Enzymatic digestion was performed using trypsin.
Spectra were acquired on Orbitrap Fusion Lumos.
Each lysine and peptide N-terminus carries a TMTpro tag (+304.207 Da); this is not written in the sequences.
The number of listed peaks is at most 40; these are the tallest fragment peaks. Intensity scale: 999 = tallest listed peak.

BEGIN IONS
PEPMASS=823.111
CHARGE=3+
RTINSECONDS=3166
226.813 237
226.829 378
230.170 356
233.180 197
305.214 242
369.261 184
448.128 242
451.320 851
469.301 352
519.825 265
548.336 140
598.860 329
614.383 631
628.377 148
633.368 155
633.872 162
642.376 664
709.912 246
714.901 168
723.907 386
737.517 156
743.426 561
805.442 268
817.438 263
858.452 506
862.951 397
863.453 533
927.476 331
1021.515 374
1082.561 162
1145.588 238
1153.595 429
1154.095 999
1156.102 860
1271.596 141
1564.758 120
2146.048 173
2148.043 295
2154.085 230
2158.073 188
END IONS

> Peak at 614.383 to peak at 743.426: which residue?
For a gap of 129.043, the match is glutamate (E), with residue mass 129.043.

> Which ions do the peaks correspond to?
y1 451.320
y2 614.383
y3 743.426
y4 858.452
y5 1021.515
b1 737.517
b1++ 369.261
b3++ 469.301
b4++ 519.825
b5++ 548.336
b6++ 598.860
b7++ 642.376
b8++ 723.907
b9++ 805.442
b10++ 862.951
b11++ 927.476
b7-H2O++ 633.368
b8-H2O++ 714.901
p-NH3+++ 817.438
whole tag 305.214
b7-H2O++ iso1 633.872
b10++ iso1 863.453

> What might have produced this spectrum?
KAETGTSYYDEYK (99%)

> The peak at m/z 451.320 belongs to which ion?
What appears at m/z 451.320 is y1, namely the last residue (K), charge 1+.

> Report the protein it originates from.
Serine--tRNA ligase (serS, Q6MRK1), residues 10 to 22.